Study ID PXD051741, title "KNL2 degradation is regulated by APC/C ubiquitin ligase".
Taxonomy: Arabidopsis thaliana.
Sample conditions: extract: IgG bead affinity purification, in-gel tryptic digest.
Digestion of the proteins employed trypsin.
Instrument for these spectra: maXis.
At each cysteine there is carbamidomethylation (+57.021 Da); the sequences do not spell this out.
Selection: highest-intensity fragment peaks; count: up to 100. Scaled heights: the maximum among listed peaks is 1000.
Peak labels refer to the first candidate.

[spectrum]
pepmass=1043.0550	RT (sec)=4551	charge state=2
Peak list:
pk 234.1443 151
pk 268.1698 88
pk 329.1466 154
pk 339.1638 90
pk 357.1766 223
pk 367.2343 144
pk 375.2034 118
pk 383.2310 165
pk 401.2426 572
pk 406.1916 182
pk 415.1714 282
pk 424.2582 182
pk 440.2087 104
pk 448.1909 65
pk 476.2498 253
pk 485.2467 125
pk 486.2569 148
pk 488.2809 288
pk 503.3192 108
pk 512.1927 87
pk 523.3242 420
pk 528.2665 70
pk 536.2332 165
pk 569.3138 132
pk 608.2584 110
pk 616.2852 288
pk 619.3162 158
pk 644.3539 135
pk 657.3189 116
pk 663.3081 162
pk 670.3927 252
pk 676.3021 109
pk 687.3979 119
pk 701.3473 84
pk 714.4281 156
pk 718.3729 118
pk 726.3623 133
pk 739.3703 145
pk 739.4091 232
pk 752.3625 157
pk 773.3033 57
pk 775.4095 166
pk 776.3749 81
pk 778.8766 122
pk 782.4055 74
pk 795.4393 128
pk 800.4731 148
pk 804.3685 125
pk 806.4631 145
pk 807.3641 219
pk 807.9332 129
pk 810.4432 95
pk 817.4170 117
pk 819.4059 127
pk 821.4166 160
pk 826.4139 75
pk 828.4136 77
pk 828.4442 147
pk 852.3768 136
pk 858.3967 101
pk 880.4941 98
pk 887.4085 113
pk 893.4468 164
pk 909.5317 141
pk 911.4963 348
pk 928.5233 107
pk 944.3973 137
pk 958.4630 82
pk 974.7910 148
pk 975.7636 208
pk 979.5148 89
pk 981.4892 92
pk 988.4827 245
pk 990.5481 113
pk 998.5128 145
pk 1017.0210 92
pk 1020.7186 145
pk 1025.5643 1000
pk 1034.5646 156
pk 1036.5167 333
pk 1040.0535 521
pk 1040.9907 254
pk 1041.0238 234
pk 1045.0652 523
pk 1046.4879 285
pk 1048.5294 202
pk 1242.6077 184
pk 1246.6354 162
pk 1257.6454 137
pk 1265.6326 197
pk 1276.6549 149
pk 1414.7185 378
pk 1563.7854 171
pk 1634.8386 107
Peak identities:
y8	928.5233
y9 +P	1025.5643
y11 +TM	1257.6454
b2 +(+26.02)-IQ	268.1698
b3 +V	367.2343
b4 +G	424.2582
b5 +V	523.3242
b6 +F	670.3927
b7-H2O	739.4091
b8-H2O	810.4432
b9-H2O	911.4963
Peptide candidates: {"(+26.02)-IQVGVFSATMPPEALEITR": "tentative, 40%"}